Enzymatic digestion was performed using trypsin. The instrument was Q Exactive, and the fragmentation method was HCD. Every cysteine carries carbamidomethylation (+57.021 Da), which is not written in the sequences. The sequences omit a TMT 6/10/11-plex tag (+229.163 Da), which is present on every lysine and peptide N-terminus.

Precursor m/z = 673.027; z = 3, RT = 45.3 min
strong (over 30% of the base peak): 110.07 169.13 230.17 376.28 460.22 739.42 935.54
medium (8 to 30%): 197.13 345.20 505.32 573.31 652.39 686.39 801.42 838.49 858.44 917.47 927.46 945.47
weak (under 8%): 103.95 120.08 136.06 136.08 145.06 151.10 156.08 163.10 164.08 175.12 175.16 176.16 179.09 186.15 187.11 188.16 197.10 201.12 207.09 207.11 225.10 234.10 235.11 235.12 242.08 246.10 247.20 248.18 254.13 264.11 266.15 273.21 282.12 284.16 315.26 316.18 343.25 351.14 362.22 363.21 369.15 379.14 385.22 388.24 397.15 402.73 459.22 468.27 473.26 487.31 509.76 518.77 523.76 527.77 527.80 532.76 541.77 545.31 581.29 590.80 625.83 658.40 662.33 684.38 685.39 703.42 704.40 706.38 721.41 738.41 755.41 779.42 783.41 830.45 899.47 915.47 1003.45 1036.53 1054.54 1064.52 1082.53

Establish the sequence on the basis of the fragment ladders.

The uncharged mass of the precursor at m/z 673.027 (3+) is 2016.059 Da.

y series, C-terminal residue first, counted from water plus a proton (19.018):
y1 376.28: +357.26 = K(+229.16)
y2 505.32: +129.04 = E
y3 652.39: +147.07 = F
y4 739.42: +87.03 = S
y5 838.49: +99.07 = V
y6 935.54: +97.05 = P
Delta (MH+ - last y): 1081.53 = a gap, left open

b series (read from the N-terminus; start 1.007, a proton):
b1 345.20: +344.19 = D with the terminal +229.16
b2 460.22: +115.02 = D
b3 573.31: +113.09 = L/I
b4 686.39: +113.08 = L/I
b5 801.42: +115.03 = a gap consistent with D
b6 858.44: +57.02 = G
b7 945.47: +87.03 = S
b8 1082.53: +137.06 = H

Together the steps give DDLL<gap 115.03>GSHPVSFEK, with each open stretch written as its mass. L = Leu or Ile.

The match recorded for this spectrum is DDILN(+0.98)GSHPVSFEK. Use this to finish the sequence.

115.03: N(+0.98), 115.027 by calculation
Its calculated mass is 2016.057 Da, and the precursor gives 2016.059.

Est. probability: 0.99
Matched peaks: 110.07 is immonium H; 120.08 is immonium F; 145.06 is int(GS); 169.13 is int(PV-CO); 187.11 is int(VS); 197.10 is int(SH-CO); 197.13 is int(PV); 207.09 is int(SH-H2O); 207.11 is int(SF-CO); 225.10 is int(SH); 230.17 is intact tag; 235.11 is int(SF); 235.12 is int(HP); 264.11 is int(GSH-H2O); 266.15 is int(PVS-H2O); 282.12 is int(GSH); 284.16 is int(PVS); 345.20 is b1; 376.28 is y1; 397.15 is int(N(+0.98)GSH); 460.22 is b2; 468.27 is y6(2+); 487.31 is y2-H2O; 505.32 is y2; 527.80 is y7-H2O(2+); 532.76 is b8-H2O(2+); 541.77 is b8(2+); 545.31 is a3; 573.31 is b3; 581.29 is b9-H2O(2+); 652.39 is y3; 658.40 is a4; 686.39 is b4; 721.41 is y4-H2O; 739.42 is y4; 783.41 is b5-H2O; 801.42 is b5; 830.45 is a6; 838.49 is y5; 858.44 is b6; 927.46 is b7-H2O; 935.54 is y6; 945.47 is b7; 1054.54 is a8; 1064.52 is b8-H2O; 1082.53 is b8